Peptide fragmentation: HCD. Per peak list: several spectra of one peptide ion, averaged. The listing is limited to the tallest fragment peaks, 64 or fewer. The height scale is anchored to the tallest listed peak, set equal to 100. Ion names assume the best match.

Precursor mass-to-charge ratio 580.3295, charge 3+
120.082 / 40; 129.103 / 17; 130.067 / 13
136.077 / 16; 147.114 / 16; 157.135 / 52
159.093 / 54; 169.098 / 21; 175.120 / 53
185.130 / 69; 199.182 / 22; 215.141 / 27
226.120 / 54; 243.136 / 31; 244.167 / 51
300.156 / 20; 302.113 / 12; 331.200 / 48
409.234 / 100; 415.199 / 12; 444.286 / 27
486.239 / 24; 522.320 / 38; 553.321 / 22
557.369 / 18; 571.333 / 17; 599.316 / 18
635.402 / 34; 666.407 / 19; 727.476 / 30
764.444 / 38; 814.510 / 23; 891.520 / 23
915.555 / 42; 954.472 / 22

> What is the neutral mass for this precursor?
Computed: 1737.967 Da. Method: (m/z − 1.00728) × 3.

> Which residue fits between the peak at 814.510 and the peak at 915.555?
The gap equals 101.045 and corresponds to threonine (T), which has a residue mass of 101.048.

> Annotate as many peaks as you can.
147.114 y1 | 244.167 y2 | 331.200 y3 | 444.286 y4 | 557.369 y5 | 727.476 y7 | 814.510 y8 | 915.555 y9 | 185.130 b2 | 129.103 y1-H2O | 157.135 a2 | 226.120 internal PQ | 300.156 internal AID | 302.113 internal DW | 415.199 internal IDW | 486.239 internal AIDW | 159.093 imm W

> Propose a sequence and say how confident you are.
IAIDWPQTSGLILSPK, secure

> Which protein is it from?
dTDP-4-dehydrorhamnose 3,5-epimerase (rfbC, P37745), residues 153 to 168.

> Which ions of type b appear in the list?
b2.